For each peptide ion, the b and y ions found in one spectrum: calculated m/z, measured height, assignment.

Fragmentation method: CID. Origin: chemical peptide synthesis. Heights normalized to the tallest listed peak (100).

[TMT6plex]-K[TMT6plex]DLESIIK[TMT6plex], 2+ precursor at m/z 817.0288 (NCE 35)
376.2757 45 y1+
472.7945 4 b4++
489.3598 30 y2+
516.3105 9 b5++
572.8525 11 b6++
587.4281 21 b1+
602.4438 10 y3+
629.3946 10 b7++
689.4759 42 y4+
702.4550 100 b2+
931.6025 72 y6+
944.5817 37 b4+
1031.6138 13 b5+
1046.6295 27 y7+
1144.6978 25 b6+
1257.7819 39 b7+

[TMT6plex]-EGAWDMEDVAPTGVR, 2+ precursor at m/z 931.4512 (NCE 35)
331.2088 7 y3+
359.2128 10 b1+
416.2343 7 b2+
472.2458 4 y9++
487.2714 14 b3+
529.3093 14 y5+
595.2795 1 y11++
600.3464 16 y6+
673.3507 11 b4+
688.3192 4 y12++
699.4148 100 y7+
723.8377 2 y13++
752.3484 2 y14++
788.3776 75 b5+
814.4418 16 y8+
919.4181 4 b6+
943.4843 4 y9+
1048.4607 15 b7+
1074.5248 66 y10+
1163.4877 88 b8+
1189.5518 19 y11+
1262.5560 25 b9+
1333.5931 31 b10+
1375.6311 13 y12+
1430.6460 2 b11+
1446.6682 4 y13+
1503.6897 18 y14+
1531.6936 3 b12+
1588.7151 1 b13+
1687.7834 9 b14+

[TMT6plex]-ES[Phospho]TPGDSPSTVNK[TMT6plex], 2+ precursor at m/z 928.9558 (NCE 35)
359.2128 6 b1+
376.2757 3 y1+
490.3187 7 y2+
526.2112 2 b2+
589.3871 3 y3+
627.2589 4 b3+
690.4348 3 y4+
724.3116 2 b4+
777.4668 5 y5+
781.3331 1 b5+
874.5195 16 y6+
896.3600 60 b6+
961.5516 100 y7+
983.3920 3 b7+
1076.5785 2 y8+
1133.6000 4 y9+
1230.6527 46 y10+
1331.7004 15 y11+
1481.6359 2 b12+
1498.6987 2 y12+

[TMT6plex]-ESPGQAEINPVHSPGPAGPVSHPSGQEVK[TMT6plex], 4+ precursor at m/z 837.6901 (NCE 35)
359.2128 2 b1+
376.2757 8 y1+
432.9085 1 y10+++
446.2448 4 b2+
475.3441 4 y2+
487.2794 10 y7++
540.2965 1 y14+++
543.2976 1 b3+
555.8089 3 y8++
559.3037 1 y15+++
591.6546 2 y16+++
599.3249 4 y9++
600.3190 2 b4+
604.3867 4 y3+
620.6653 2 y17+++
648.8591 2 y10++
666.3516 10 y18+++
697.3855 4 y11++
699.3744 1 y19+++
725.8962 10 y12++
728.3776 8 b5+
731.7253 14 y20+++
732.4453 7 y4+
744.8859 15 b12++
761.4148 10 y13++
769.7396 6 y21+++
788.4019 39 b13++
789.4668 18 y5+
792.4029 13 b22+++
799.4147 8 b6+
807.4343 12 y22+++
809.9412 8 y14++
824.7538 2 b23+++
838.4519 1 y15++
850.4485 3 y23+++
853.7645 2 b24+++
865.4390 4 b15++
872.7717 2 b25+++
874.1276 2 y24+++
876.4988 7 y6+
886.9783 100 y16++
915.4578 4 b26+++
916.8137 2 y25+++
928.4573 14 b7+
930.4943 29 y17++
935.8209 2 y26+++
949.4839 7 b17++
958.4720 5 b27+++
968.1718 5 y27+++
973.5516 48 y7+
977.9946 8 b18++
991.4949 4 b28+++
997.1825 4 y28+++
999.0237 22 y18++
1026.5210 1 b19++
1041.5414 9 b8+
1048.5580 3 y19++
1076.0553 9 b20++
1097.0844 12 y20++
1110.6105 14 y8+
1119.5713 7 b21++
1154.1058 4 y21++
1155.5844 20 b9+
1188.1007 8 b22++
1197.6425 5 y9+
1351.7056 13 b11+
1374.7169 1 y25++
1393.7637 1 y11+
1450.7852 1 y12+
1575.7965 1 b13+

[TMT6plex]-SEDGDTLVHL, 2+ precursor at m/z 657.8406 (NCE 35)
269.1608 29 y2+
368.2292 5 y3+
446.2448 2 b2+
481.3133 2 y4+
499.7431 1 y9++
561.2718 16 b3+
582.3610 15 y5+
592.2933 87 b9++
618.2932 1 b4+
733.3202 25 b5+
754.4094 9 y7+
834.3679 7 b6+
869.4363 1 y8+
947.4519 25 b7+
1046.5204 100 b8+

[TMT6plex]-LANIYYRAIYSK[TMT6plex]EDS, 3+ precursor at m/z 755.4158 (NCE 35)
343.2543 17 b1+
528.3343 33 b3+
562.3267 67 b7++
597.8453 33 b8++
641.4184 67 b4+
654.3873 17 b9++
707.3773 17 y4+
735.9189 17 b10++
794.4093 33 y5+
804.4817 67 b5+
812.4144 17 y11++
925.9779 33 y13++
957.4727 67 y6+
958.0639 33 b12++
961.4965 100 y14++
967.5450 17 b6+
1070.5568 17 y7+
1141.5939 33 y8+

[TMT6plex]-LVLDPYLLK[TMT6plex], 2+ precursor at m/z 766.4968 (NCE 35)
343.2543 9 b1+
376.2757 8 y1+
442.3227 12 b2+
489.3598 7 y2+
555.4067 9 b3+
602.4438 3 y3+
670.4337 95 b4+
862.5599 100 y5+
930.5498 2 b6+
977.5869 11 y6+
1043.6338 4 b7+
1090.6710 11 y7+
1156.7179 5 b8+
1189.7394 7 y8+

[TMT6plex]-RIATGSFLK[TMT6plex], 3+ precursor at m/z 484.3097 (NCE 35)
188.6415 2 y1++
193.6393 5 b1++
245.1835 3 y2++
250.1813 1 b2++
285.6999 1 b3++
318.7177 8 y3++
336.2237 9 b4++
362.2338 2 y4++
364.7345 11 b5++
376.2757 100 y1+
386.2713 8 b1+
390.7445 7 y5++
408.2505 31 b6++
441.2683 10 y6++
476.7869 6 y7++
489.3598 72 y2+
499.3554 1 b2+
533.3289 2 y8++
538.3267 37 b8++
570.3925 4 b3+
636.4282 31 y3+
671.4402 2 b4+
723.4603 8 y4+
728.4617 4 b5+
780.4817 19 y5+
815.4937 10 b6+
881.5294 2 y6+
952.5665 2 y7+
962.5621 6 b7+
1065.6505 1 y8+
1075.6461 3 b8+

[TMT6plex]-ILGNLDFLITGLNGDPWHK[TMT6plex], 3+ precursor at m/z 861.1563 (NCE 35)
343.2543 14 b1+
350.2106 4 y3++
376.2757 46 y1+
398.7370 79 y4++
456.3383 19 b2+
484.7612 34 y6++
513.3598 62 b3+
541.7827 15 y7++
598.3247 9 y8++
626.8354 12 y9++
627.4027 35 b4+
677.3593 29 y10++
699.4139 13 y3+
733.9013 16 y11++
740.4868 19 b5+
790.4434 7 y12++
796.4667 100 y4+
911.4937 10 y5+
921.4910 4 y14++
968.5151 20 y6+
978.0330 2 y15++
1002.5822 57 b7+
1035.0546 2 y16++
1063.5652 15 y17++
1082.5581 27 y7+
1103.5966 35 b18++
1115.6663 59 b8+
1120.1073 8 y18++
1195.6421 9 y8+
1228.7502 40 b9+
1252.6636 16 y9+
1329.7980 15 b10+
1353.7113 19 y10+
1386.8195 5 b11+
1466.7953 3 y11+
1499.9034 11 b12+
1579.8794 1 y12+
1613.9464 4 b13+
1670.9679 2 b14+
1785.9949 23 b15+

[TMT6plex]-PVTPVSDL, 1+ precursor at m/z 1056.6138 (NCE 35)
426.2914 29 b2+
527.3391 64 b3+
530.2820 5 y5+
624.3918 1 b4+
631.3297 3 y6+
723.4603 28 b5+
810.4922 16 b6+
925.5192 100 b7+

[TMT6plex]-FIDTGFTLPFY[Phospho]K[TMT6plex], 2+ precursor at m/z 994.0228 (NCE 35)
376.2757 7 y1+
377.2386 11 b1+
490.3227 11 b2+
539.2828 1 y6++
605.3496 51 b3+
619.3054 7 y2+
706.3973 9 b4+
763.4188 10 b5+
766.3738 5 y3+
863.4266 100 y4+
910.4872 19 b6+
976.5106 33 y5+
1011.5349 18 b7+
1077.5583 13 y6+
1124.6189 35 b8+
1224.6267 6 y7+
1281.6482 9 y8+
1368.7401 3 b10+
1382.6959 29 y9+
1497.7228 6 y10+
1610.8069 4 y11+
1611.7698 5 b11+

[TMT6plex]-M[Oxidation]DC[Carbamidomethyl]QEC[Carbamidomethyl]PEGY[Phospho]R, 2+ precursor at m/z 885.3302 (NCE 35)
377.2056 12 b1+
418.1486 3 y2+
475.1701 100 y3+
492.2325 86 b2+
604.2126 8 y4+
639.7176 2 y9++
652.2632 12 b3+
697.2311 1 y10++
701.2654 98 y5+
780.3218 33 b4+
861.2961 88 y6+
909.3644 83 b5+
990.3387 9 y7+
1069.3950 71 b6+
1118.3972 2 y8+
1166.4478 2 b7+
1278.4279 99 y9+
1295.4904 75 b8+
1352.5118 5 b9+
1393.4548 30 y10+
1595.5415 11 b10+